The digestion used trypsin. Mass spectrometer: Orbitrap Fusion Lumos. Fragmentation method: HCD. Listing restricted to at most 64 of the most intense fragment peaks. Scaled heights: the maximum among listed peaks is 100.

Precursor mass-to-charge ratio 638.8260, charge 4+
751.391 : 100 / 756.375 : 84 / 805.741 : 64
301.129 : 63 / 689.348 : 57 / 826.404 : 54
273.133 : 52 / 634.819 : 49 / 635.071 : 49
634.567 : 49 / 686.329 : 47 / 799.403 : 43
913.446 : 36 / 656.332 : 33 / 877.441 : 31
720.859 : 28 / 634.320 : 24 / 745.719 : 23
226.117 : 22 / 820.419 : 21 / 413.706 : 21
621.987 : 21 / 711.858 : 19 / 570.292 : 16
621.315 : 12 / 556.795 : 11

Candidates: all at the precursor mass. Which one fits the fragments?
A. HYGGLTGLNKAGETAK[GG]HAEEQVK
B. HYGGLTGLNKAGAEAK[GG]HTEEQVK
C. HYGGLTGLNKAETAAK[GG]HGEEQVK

Answer: C
Matched b and y ion counts: 11 for A, 11 for B and 18 for C.

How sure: 99%
Peak assignments:
- 273.133: a2
- 301.129: b2
- 413.706: y7++
- 556.795: b11++
- 570.292: y9++
- 621.315: b12++
- 621.987: b17+++
- 634.320: prec-H2O++++
- 634.567: prec-NH3++++
- 634.819: prec-NH3++++ 13C
- 635.071: prec-NH3++++ 13C2
- 656.332: y11++
- 686.329: b7
- 689.348: y6
- 711.858: y12-H2O++
- 720.859: y12++
- 751.391: y21+++
- 756.375: y13++
- 799.403: b8
- 805.741: y22+++
- 820.419: y14++
- 826.404: y7
- 877.441: y15++
- 913.446: b9